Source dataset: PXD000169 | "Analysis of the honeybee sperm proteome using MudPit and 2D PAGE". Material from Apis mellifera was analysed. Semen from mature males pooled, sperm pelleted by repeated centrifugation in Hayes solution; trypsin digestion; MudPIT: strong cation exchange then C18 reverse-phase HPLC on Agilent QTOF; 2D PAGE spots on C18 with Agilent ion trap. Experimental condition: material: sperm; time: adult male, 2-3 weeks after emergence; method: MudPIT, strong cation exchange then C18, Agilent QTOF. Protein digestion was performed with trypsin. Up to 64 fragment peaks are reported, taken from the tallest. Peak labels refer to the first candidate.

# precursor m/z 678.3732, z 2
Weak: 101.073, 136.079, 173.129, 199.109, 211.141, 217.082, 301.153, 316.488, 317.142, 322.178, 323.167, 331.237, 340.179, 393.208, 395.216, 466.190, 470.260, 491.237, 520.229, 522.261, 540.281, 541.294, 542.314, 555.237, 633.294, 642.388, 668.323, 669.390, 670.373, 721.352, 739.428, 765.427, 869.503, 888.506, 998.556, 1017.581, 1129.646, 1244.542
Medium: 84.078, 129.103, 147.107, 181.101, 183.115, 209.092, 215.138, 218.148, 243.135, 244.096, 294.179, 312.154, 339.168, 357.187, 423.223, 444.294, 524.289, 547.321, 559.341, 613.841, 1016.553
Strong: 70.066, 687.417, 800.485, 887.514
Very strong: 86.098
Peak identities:
- 147.107: y1+ +K
- 218.148: y2+ +A
- 331.237: y3+ +L
- 559.341: y5+ +DL
- 687.417: y6+ +Q
- 800.485: y7+ +L
- 887.514: y8+ +S
- 1016.553: y9+ +E
- 1129.646: y10+ +L
- 613.841: y11++ +P
- 340.179: b3+ +EPL
- 129.103: y1-H2O+
- 542.314: y5-NH3+
- 670.373: y6-NH3+
- 869.503: y8-H2O+
- 998.556: y9-H2O+
- 209.092: b2-H2O+
- 322.178: b3-H2O+
- 199.109: a2+
- 211.141: internal-PL
- 215.138: internal-LE-CO
- 217.082: internal-ES
- 243.135: internal-LE
- 470.260: internal-LQDL
- 70.066: imm P
- 84.078: imm K-NH3
- 86.098: imm L/I
- 101.073: imm Q
- 888.506: y8+ isotope
Suggested sequence: EPLESLQDLLAK [99%]
Formula: C60H102N14O21 | Calculated mass: 1354.7344 Da | Mass error: -1.9 ppm | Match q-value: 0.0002 | Organism: Apis mellifera | Termini: one end was not made by the enzyme